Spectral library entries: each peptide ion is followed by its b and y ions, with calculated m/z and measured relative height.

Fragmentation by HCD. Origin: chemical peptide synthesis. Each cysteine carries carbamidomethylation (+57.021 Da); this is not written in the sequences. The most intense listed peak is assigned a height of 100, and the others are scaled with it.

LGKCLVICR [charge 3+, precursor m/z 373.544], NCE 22
168.078; 0.3% y2++
171.113; 1.0% b2
175.119; 4.2% y1
224.620; 8.6% y3++
230.123; 0.4% b4++
274.155; 2.3% y4++
286.665; 3.4% b5++
299.208; 0.9% b3
330.697; 0.1% y5++
335.150; 28.0% y2
336.199; 5.9% b6++
392.741; 0.2% b7++
410.712; 1.1% y6++
448.234; 100.0% y3
459.238; 6.1% b4
472.756; 0.1% b8++
474.760; 4.1% y7++
503.270; 52.6% y8++
547.302; 15.9% y4
572.323; 18.0% b5
660.386; 3.8% y5
671.391; 7.9% b6
784.475; 0.2% b7
820.417; 6.7% y6

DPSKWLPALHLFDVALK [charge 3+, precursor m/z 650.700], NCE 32
147.113; 23.2% y1
213.087; 7.2% b2
260.197; 28.9% y2
300.119; 5.1% b3
331.234; 4.8% y3
412.719; 0.9% b7++
428.214; 2.8% b4
430.302; 9.9% y4
448.237; 1.4% b8++
471.774; 19.6% y8++
528.316; 7.8% y9++
545.329; 4.1% y5
563.835; 0.9% y10++
573.309; 9.0% b10++
612.361; 100.0% y11++
614.293; 4.8% b5
629.851; 4.9% b11++
668.903; 14.2% y12++
692.398; 18.2% y6
703.385; 7.0% b12++
727.377; 6.9% b6
760.898; 10.5% b13++
761.943; 10.5% y13++
805.482; 26.9% y7
810.433; 5.0% b14++
825.990; 6.1% y14++
845.951; 10.4% b15++
869.506; 8.7% y15++
895.467; 5.1% b8
902.493; 3.9% b16++
942.541; 14.6% y8
1008.551; 12.2% b9
1055.625; 3.8% y9
1223.715; 14.8% y11

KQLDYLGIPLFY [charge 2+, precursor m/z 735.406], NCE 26
182.081; 14.5% y1
257.161; 0.8% b2
329.150; 86.4% y2
370.245; 2.8% b3
409.724; 1.5% b7++
442.234; 2.5% y3
466.266; 9.0% b8++
485.272; 3.6% b4
514.792; 27.2% b9++
539.286; 100.0% y4
571.334; 8.4% b10++
644.869; 5.0% b11++
648.335; 3.1% b5
652.370; 1.2% y5
709.392; 0.9% y6
761.419; 6.8% b6
818.441; 7.2% b7
822.476; 0.8% y7
931.525; 73.5% b8
985.539; 0.3% y8
1028.578; 2.1% b9
1141.662; 30.2% b10
1288.730; 3.1% b11

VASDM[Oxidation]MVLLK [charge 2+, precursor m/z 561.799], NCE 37
147.113; 92.7% y1
171.113; 100.0% b2
260.197; 62.2% y2
373.281; 73.5% y3
472.349; 34.8% y4
476.746; 4.6% y8++
603.390; 29.1% y5
651.248; 14.3% b6
750.425; 23.0% y6
865.452; 17.2% y7
952.484; 48.0% y8
1023.521; 21.4% y9

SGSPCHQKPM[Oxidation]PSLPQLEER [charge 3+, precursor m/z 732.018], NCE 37
145.061; 17.2% b2
175.119; 16.5% y1
217.106; 1.5% y3++
232.093; 7.9% b3
304.162; 18.2% y2
386.203; 16.3% y6++
433.204; 5.4% y3
489.176; 2.1% b5
490.224; 1.1% b9++
534.788; 3.7% y9++
546.288; 8.6% y4
626.235; 3.4% b6
656.832; 3.2% y11++
674.347; 8.7% y5
720.879; 4.3% y12++
754.294; 5.9% b7
771.400; 100.0% y6
853.438; 3.7% y14++
882.389; 5.0% b8
884.484; 12.8% y7
933.453; 2.2% y15++
971.516; 9.3% y8
1068.568; 54.0% y9
1126.477; 1.2% b10
1215.604; 1.2% y10
1312.657; 6.7% y11

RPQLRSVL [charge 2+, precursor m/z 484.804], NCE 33
132.102; 26.9% y1
231.170; 8.3% y2
254.161; 10.4% b2
318.202; 4.4% y3
326.206; 42.8% b5++
369.722; 34.8% b6++
382.220; 8.4% b3
406.753; 34.9% y7++
419.256; 35.0% b7++
474.303; 3.6% y4
495.304; 15.8% b4
587.388; 10.2% y5
715.446; 14.5% y6
812.499; 100.0% y7

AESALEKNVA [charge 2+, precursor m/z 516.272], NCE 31
189.123; 10.5% y2
201.087; 100.0% b2
288.119; 16.8% b3
359.156; 7.5% b4
431.261; 18.4% y4
472.240; 6.4% b5